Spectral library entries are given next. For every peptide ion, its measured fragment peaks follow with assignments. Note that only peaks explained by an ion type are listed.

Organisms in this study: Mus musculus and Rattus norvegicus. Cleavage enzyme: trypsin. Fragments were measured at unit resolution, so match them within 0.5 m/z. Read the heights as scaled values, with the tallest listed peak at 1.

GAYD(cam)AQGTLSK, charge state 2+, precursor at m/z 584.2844
> (234.1,0.062) y2
> (292.2,0.037) b3
> (347.3,0.069) y3
> (448.2,0.066) y4
> (464.1,0.106) b4
> (505.3,0.394) y5
> (520.2,1.000) y9²⁺
> (535.2,0.156) b5
> (615.3,0.041) y6-H2O
> (616.3,0.049) y6-NH3
> (633.3,0.319) y6
> (646.3,0.043) b6-NH3
> (663.3,0.102) b6
> (687.4,0.036) y7-NH3
> (702.3,0.026) b7-H2O
> (704.4,0.456) y7
> (720.3,0.043) b7
> (876.4,0.362) y8
> (916.4,0.092) b9-H2O
> (934.5,0.060) b9
ID confidence: 90%

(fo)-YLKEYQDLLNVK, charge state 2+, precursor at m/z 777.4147
> (343.2,0.082) y3-NH3
> (360.2,0.145) y3
> (473.3,0.123) y4
> (544.2,0.265) b4-H2O
> (562.3,0.270) b4
> (586.4,0.369) y5
> (587.4,0.077) y5+i
> (682.0,0.152) y11²⁺
> (697.4,0.071) a5
> (701.5,0.309) y6
> (702.4,0.096) y6+i
> (829.5,0.323) y7
> (830.6,0.121) y7+i
> (835.4,0.068) b6-H2O
> (968.4,0.337) b7
> (969.6,0.165) b7+i
> (992.6,1.000) y8
> (993.6,0.419) y8+i
> (1063.6,0.067) b8-H2O
> (1081.7,0.122) b8
> (1082.7,0.073) b8+i
> (1121.6,0.968) y9
> (1122.6,0.411) y9+i
> (1176.7,0.074) b9-H2O
> (1194.7,0.084) b9
> (1195.8,0.073) b9+i
> (1249.8,0.125) y10
> (1308.8,0.073) b10
> (1309.8,0.064) b10+i
ID confidence: 85%